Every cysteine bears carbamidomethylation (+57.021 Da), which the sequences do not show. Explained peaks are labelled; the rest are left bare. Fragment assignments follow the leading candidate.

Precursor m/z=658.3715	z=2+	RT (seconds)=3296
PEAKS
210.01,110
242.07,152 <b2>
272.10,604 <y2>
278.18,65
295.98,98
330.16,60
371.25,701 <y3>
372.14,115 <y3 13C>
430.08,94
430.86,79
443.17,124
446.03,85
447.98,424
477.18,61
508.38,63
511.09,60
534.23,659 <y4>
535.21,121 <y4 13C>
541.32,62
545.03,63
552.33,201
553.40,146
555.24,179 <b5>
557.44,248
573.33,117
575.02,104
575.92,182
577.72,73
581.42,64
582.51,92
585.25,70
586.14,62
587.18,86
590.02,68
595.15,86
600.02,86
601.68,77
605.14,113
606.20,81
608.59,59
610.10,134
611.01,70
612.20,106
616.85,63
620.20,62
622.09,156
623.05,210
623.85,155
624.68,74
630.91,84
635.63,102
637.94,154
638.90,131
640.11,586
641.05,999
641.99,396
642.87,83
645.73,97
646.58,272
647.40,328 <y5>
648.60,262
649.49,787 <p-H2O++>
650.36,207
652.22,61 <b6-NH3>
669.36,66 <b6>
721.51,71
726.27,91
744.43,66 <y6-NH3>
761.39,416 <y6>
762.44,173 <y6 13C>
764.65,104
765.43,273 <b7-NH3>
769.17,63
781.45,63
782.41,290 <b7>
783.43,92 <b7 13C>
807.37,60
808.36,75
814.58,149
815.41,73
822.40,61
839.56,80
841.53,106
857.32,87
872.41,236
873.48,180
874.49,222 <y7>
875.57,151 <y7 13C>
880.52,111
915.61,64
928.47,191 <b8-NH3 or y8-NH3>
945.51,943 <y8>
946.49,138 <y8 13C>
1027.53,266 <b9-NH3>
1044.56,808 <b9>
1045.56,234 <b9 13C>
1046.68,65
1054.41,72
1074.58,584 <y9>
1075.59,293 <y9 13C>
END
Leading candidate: IQEALNIYVPR
ID confidence: 99%
Chemical formula: C60H98N16O17 | Monoisotopic mass: 1314.7296 Da | Matched intensity: 48% | Bonds covered: 8 of 10 | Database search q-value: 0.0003 | Measured neutral mass: 1314.728 Da | Residues whose order the peaks leave open: I1-Q2, P10-R11

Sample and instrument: The digesting enzyme was trypsin. Precursor fragmentation: CID. Low-resolution MS/MS; allow 0.5 m/z on fragment masses.